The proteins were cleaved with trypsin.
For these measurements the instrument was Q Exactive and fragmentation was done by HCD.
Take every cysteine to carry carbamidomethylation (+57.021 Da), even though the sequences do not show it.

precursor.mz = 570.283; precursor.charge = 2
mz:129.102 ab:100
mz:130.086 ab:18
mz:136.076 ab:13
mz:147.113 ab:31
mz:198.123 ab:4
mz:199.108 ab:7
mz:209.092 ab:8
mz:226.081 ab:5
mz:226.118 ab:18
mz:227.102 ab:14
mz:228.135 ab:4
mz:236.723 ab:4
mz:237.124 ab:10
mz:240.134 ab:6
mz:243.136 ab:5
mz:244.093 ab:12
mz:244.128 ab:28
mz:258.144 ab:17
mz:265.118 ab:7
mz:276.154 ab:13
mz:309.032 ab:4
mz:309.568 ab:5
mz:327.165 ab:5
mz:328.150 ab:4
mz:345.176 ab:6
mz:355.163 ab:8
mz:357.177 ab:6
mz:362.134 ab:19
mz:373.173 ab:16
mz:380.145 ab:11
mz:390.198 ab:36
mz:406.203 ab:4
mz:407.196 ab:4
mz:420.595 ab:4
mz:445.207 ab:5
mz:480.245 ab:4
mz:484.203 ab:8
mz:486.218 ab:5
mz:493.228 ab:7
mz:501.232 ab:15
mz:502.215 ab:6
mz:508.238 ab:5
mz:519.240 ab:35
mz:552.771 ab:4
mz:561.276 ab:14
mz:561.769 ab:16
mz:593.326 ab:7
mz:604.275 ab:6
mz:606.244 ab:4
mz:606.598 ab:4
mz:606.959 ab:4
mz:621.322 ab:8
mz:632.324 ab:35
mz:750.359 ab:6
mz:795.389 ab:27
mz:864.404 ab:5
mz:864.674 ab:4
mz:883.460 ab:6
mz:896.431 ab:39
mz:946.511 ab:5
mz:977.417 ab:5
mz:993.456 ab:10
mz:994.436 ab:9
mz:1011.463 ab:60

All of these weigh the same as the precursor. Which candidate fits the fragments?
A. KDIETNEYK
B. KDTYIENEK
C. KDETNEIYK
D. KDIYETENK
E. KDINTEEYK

Chosen: B (KDTYIENEK). Ion types: b and y; matched: 5 for A, 15 for B, 6 for C, 7 for D and 5 for E.

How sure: 99%
Fragment ions: y1-H2O 129.102, y1-NH3 130.086, Y immonium 136.076, y1 147.113, int(EN-H2O) 226.081, b2-H2O 226.118, b2-NH3 227.102, int(TY-CO) 237.124, int(IE) 243.136, int(EN) 244.093, b2 244.128, y2-H2O 258.144, int(TY) 265.118, y2 276.154, b3-H2O 327.165, b3-NH3 328.150, b3 345.176, int(IEN) 357.177, int(DTY-H2O) 362.134, y3-NH3 373.173, int(DTY) 380.145, y3 390.198, a4 480.245, int(IENE) 486.218, int(DTYI) 493.228, y4-H2O 501.232, y4-NH3 502.215, b4 508.238, y4 519.240, parent-H2O++ 561.276, parent-NH3++ 561.769, a5 593.326, b5 621.322, y5 632.324, b6 750.359, y6 795.389, b7 864.404, y7 896.431, b8 993.456, y8-NH3 994.436, y8 1011.463